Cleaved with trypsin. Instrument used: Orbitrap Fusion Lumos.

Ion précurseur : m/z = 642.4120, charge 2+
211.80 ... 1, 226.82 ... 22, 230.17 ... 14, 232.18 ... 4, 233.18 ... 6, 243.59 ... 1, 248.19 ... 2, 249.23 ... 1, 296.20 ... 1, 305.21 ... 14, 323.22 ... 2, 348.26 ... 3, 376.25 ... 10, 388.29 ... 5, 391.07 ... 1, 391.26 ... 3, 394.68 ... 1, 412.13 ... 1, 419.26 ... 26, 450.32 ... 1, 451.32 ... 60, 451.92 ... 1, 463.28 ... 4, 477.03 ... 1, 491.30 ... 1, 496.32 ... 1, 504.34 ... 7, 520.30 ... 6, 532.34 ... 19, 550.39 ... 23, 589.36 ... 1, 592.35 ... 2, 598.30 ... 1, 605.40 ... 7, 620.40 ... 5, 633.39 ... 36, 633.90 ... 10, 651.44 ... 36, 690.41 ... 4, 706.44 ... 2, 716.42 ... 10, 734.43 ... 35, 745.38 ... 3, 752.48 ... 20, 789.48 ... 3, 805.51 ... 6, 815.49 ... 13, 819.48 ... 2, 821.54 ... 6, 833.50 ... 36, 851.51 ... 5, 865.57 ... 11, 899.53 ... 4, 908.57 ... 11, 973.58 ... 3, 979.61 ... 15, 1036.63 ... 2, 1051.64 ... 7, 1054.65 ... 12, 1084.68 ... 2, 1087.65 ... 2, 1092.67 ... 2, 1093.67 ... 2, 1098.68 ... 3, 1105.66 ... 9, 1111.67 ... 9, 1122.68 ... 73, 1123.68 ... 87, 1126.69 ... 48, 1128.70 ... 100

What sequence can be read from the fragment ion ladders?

The precursor appears at m/z 642.4120 with charge 2+; its neutral mass is 1282.809 Da.

The y-ion series, read from the C-terminus, with a start of 19.018 (water plus a proton):
y1 451.32: +432.30 = K(+304.21)
y2 550.39: +99.07 = V
y3 651.44: +101.05 = T
y5 821.54: +170.10 = tentatively A + V, or G + L/I, order unknown
y6 908.57: +87.03 = S
Intact peptide (MH+) less the final y ion: 375.25 = A with the terminal +304.21

The b ladder begins at 1.007 (a proton) and is read from the N-terminus:
b1 376.25: +375.24 = A with the terminal +304.21
b2 463.28: +87.03 = S
b3 520.30: +57.02 = G
b4 633.39: +113.09 = L/I
b5 734.43: +101.04 = T
b6 833.50: +99.07 = V
The whole peptide (MH+ - H2O) lies 432.31 above the last b ion, matching K(+304.21)

matched_peptide = [TMTpro]-ASGITVK[TMTpro]; calculated_mass = 1282.811 Da. The ladders do not distinguish L from I.

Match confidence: high
Ions assigned: 451.32 = y1 | 633.39 = b4 | 651.44 = y3 | 833.50 = b6 | 734.43 = b5 | 550.39 = y2 | 305.21 = tag ion | 815.49 = b6-H2O | 908.57 = y6 | 376.25 = b1 | 716.42 = b5-H2O | 633.90 = precursor-NH3++ | 605.40 = a4 | 520.30 = b3 | 805.51 = a6 | 821.54 = y5 | 463.28 = b2 | 348.26 = a1 | 706.44 = a5